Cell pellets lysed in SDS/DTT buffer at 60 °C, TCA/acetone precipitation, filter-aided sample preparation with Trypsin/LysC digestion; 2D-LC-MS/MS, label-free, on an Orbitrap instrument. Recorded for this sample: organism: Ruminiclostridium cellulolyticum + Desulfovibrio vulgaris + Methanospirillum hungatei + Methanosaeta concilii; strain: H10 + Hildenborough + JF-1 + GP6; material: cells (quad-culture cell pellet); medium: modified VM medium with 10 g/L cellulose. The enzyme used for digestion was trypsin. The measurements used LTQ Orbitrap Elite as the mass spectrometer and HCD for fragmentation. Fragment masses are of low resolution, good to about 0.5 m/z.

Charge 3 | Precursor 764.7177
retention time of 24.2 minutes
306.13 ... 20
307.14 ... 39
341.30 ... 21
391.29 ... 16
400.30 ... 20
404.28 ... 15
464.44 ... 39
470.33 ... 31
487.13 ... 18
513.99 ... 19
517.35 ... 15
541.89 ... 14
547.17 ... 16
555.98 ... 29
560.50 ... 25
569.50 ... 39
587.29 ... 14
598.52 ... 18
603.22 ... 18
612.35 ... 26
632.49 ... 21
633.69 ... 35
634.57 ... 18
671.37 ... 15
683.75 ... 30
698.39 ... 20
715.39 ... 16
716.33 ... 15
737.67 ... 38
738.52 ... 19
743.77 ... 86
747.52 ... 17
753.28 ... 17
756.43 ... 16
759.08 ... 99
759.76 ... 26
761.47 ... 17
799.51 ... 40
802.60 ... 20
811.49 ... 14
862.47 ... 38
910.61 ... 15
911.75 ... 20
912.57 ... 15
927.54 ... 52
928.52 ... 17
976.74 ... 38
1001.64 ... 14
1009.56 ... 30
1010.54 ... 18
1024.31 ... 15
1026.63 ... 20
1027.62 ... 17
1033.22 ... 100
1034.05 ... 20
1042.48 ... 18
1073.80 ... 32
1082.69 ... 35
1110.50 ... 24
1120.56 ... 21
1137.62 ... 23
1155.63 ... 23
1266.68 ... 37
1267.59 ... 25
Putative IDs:
#1 KVIENSQQVEQM[+15.9949]TEDLKEK 0.99
Monoisotopic mass: 2291.1315 Da
Precursor error: -0.1 ppm
Intensity explained: 59%
Backbone bonds with an ion: 16 of 18
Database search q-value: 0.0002
Source protein: Methyl-accepting chemotaxis sensory transducer (Ccel_0496, B8I6I6)
Measured neutral mass: 2291.131 Da
Residues whose order the peaks leave open: N5-S6, K17-E18
Peak identities: {"b3": 341.30, "b7^2+": 400.30, "y3": 404.28, "b8^2+": 464.44, "b4": 470.33, "b9^2+": 513.99, "y4": 517.35, "y9-H2O^2+": 560.50, "y9^2+": 569.50, "y5": 632.49, "y10^2+ or b11-H2O^2+": 633.69, "b6": 671.37, "y12^2+": 747.52, "parent-H2O^3+": 759.08, "y6": 761.47, "b7": 799.51, "y13-H2O^2+": 802.60, "y13^2+": 811.49, "y7": 862.47, "b8": 927.54, "b8 13C": 928.52, "y16^2+": 976.74, "y8": 1009.56, "y8 13C": 1010.54, "b9": 1026.63, "y17^2+": 1033.22, "b18^2+": 1073.80, "y18^2+": 1082.69, "y9-NH3": 1120.56, "y9": 1137.62, "b10": 1155.63, "y10": 1266.68, "y10 13C": 1267.59}